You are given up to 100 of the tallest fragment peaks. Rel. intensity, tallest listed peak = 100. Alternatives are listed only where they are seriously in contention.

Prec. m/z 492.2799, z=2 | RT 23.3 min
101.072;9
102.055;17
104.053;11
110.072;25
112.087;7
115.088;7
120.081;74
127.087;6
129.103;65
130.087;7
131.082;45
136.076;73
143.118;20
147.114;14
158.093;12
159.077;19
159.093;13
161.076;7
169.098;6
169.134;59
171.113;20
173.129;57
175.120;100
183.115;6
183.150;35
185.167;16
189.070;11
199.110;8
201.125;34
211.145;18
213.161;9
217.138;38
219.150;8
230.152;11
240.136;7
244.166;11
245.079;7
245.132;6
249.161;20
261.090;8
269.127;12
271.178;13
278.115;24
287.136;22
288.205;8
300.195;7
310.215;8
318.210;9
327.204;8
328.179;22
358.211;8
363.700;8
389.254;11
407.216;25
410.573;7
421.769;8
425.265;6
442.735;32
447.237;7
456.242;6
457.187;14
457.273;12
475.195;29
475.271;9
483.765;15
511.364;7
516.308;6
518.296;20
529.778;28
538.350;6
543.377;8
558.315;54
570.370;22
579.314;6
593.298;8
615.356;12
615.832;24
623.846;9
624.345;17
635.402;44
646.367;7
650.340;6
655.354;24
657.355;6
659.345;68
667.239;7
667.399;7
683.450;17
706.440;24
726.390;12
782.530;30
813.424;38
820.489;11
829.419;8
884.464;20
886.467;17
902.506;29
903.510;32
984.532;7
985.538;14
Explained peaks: 110.07 Imm-H | 112.09 Imm-R-17 | 136.08 Imm-Y | 158.09 y1-17 | 175.12 y1 | 261.09 b2-17 | 271.18 y2-17 | 278.12 b2 | 288.21 y2 | 425.27 y3 | 483.77 precursor-17(2+) | 538.35 y4 | 635.40 y5 | 706.44 y6 | 820.49 y7
Suggested sequence: YNAPLHLR
Confidence: 99%
Formula: C45H70N14O11
Theoretical neutral mass: 982.5348 Da
Precursor mass error: +10.6 ppm
Explained intensity: 20%
Cleavages seen: 7 of 7
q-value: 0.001
Source protein: Large ribosomal subunit protein uL24 (rpl24, Q6LXE2)
Observed mass: 982.545 Da
Peptide ends: one end was not made by the enzyme

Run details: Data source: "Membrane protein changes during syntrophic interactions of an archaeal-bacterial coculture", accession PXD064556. The study's record names Nitratidesulfovibrio vulgaris str. Hildenborough and Methanococcus maripaludis S2. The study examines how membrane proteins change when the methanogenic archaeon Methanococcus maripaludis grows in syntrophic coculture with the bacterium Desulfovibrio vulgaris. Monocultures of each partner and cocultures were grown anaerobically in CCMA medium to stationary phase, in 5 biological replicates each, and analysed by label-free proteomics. The sample: material: whole cells; medium: CCMA medium, anaerobic, 37 °C; time: stationary phase. Protease for the digest: trypsin. MS2 spectra: HCD, acquired on Orbitrap Exploris 480.